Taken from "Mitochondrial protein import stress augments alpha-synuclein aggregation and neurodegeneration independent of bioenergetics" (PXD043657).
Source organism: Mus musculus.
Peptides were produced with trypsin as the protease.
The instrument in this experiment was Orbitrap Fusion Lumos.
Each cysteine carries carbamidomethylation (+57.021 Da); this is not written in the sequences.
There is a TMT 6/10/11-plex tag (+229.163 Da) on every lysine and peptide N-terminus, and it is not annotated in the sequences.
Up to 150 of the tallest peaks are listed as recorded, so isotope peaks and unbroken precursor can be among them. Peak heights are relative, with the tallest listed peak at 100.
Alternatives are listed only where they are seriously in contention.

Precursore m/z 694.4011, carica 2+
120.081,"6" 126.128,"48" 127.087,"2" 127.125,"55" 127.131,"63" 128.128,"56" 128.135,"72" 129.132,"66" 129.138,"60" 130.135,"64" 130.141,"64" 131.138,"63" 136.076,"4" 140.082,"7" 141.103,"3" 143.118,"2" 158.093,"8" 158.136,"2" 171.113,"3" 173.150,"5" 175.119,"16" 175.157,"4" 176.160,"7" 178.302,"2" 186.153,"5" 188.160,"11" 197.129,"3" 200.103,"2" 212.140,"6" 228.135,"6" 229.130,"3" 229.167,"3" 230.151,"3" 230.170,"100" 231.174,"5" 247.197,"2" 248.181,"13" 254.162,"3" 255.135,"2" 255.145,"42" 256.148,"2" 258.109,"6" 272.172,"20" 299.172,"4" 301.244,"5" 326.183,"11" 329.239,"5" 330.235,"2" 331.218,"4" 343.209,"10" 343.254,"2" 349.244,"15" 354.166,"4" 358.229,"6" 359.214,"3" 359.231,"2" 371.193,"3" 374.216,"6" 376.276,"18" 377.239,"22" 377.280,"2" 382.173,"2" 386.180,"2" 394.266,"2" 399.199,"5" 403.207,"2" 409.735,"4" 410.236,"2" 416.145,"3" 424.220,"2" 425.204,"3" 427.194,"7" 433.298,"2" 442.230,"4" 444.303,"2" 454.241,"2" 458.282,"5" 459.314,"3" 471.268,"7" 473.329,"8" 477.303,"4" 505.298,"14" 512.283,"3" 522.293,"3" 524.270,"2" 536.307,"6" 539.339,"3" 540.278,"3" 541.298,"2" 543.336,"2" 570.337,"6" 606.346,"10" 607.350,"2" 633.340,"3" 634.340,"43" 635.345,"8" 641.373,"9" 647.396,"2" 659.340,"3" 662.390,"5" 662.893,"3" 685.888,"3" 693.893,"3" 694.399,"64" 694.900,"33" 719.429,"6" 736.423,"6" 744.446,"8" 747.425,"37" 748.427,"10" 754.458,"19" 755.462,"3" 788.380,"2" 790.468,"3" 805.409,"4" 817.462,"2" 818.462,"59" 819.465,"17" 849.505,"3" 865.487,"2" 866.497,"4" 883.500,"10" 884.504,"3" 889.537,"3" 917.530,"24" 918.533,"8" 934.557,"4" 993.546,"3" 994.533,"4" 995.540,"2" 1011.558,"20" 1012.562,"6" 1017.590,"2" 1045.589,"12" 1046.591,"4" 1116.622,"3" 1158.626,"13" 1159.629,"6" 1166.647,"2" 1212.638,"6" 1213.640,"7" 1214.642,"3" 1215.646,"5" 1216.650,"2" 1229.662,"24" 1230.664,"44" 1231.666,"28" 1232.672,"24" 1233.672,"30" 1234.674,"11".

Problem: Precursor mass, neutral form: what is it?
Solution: 1386.788 Da = 2 × (m/z − 1.00728).

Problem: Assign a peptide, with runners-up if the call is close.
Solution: FQELAVQAPR (confidence 99%)

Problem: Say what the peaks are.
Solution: whole tag (230.170); reporter ion (128.135); reporter ion (129.132); p++ (694.399); reporter ion (130.135); reporter ion (130.141); reporter ion (131.138); reporter ion (127.131); reporter ion (129.138); b5 (818.462); reporter ion (128.128); reporter ion (127.125); reporter ion (126.128); b3 (634.340); y2-NH3 (255.145); b4 (747.425); p++ 13C (694.900); b6 (917.530); b1 (377.239); y2 (272.172); y9 (1011.558); y7 (754.458); b5 13C (819.465); y1 (175.119); a1 (349.244); b2 (505.298); b7 (1045.589); y3-NH3 (326.183); y3 (343.209); b4 13C (748.427); a3 (606.346); y8 (883.500); y6 (641.373); b6 13C (918.533); b3 13C (635.345); y1-NH3 (158.093); y4 (471.268); imm. F (120.081); a4 (719.429); y5 (570.337); y9 13C (1012.562); internal VQ (228.135); internal QE (258.109); whole tag 13C (231.174); internal AVQ (299.172); a2 (477.303); b7 13C (1046.591); y9-NH3 (994.533); internal QELA (442.230); a5 (790.468); y7 13C (755.462); y8 13C (884.504); p-NH3++ (685.888); internal QEL (371.193); b8 (1116.622); a6 (889.537); y9-H2O (993.546); internal AV (171.113); y2-H2O (254.162); y4-NH3 (454.241); a7 (1017.590); internal AV-CO (143.118); y2-NH3 13C (256.148); y9-NH3 13C (995.540); internal QA (200.103); y8-H2O (865.487); a3 13C (607.350)

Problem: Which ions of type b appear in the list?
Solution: b1, b2, b3, b4, b5, b6, b7 and b8.

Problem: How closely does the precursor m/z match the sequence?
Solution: Using the theoretical m/z of 694.3984, one obtains an error of +3.9 ppm.